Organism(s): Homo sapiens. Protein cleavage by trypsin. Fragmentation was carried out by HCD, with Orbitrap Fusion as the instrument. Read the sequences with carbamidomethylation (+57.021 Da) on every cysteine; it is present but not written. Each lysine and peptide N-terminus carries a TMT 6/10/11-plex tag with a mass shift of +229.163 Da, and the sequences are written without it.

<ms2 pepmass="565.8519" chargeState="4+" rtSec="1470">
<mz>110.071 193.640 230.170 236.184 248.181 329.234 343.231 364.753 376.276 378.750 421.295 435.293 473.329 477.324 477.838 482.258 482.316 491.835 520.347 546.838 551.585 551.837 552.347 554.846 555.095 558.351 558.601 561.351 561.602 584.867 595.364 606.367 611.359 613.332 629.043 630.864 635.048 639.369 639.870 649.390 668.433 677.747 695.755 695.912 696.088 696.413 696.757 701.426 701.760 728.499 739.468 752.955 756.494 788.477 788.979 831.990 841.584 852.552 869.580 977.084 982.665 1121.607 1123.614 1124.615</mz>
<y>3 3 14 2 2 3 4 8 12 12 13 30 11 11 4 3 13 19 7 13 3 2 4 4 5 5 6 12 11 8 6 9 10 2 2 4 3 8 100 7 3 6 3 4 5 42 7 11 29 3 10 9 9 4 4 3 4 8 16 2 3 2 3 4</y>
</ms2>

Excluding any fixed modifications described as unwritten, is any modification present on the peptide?
No.

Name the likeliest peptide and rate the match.
RLVSALIGEEKETK - 99%

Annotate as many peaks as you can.
193.64 is b1++, 230.17 is cleaved tag, 343.23 is b4++, 376.28 is y1, 378.75 is b5++, 435.29 is b6++, 477.32 is y2, 482.32 is y4++, 491.84 is b7++, 520.35 is b8++, 546.84 is y5++, 552.35 is b11+++, 561.35 is prec-H2O++++, 561.60 is prec-H2O++++ isotope, 584.87 is b9++, 595.36 is b12+++, 606.37 is y3, 611.36 is y6++, 629.04 is b13+++, 630.86 is y7-H2O++, 639.87 is y7++, 649.39 is b10++, 668.43 is b4-NH3, 696.41 is y8++, 728.50 is a5, 739.47 is b5-NH3, 752.96 is y9++, 756.49 is b5, 788.48 is y10++, 788.98 is y10++ isotope, 831.99 is y11++, 841.58 is a6, 852.55 is b6-NH3, 869.58 is b6, 982.67 is b7